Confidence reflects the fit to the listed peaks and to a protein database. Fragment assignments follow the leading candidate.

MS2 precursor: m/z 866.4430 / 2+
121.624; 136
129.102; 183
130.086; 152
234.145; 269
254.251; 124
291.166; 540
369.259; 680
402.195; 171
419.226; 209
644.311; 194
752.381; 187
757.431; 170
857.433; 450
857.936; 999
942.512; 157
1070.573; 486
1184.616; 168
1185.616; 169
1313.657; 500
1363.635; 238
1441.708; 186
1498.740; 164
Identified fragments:
129.10  y1-H2O
130.09  y1-NH3
234.15  y2
291.17  y3
369.26  b3
402.20  y4-NH3
419.23  y4
757.43  b6
857.43  precursor-H2O(2+)
857.94  precursor-NH3(2+)
942.51  b8
1070.57  b9
1184.62  b10
1185.62  b10 M+1
1313.66  b11
1363.64  y12
1441.71  b12
1498.74  b13
Proposed sequence: VIRPYQNAQNEQGSK - 99%
Modified residues: none
Molecular formula: C73H118N24O25
Share of listed intensity explained: 90%
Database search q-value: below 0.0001
From protein: 5'-3' exoribonuclease (A0A7M7QJ59)

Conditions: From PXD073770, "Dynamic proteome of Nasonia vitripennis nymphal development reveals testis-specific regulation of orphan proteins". This one is from Nasonia vitripennis. The peptides result from digestion with trypsin. Which instrument? Q Exactive HF.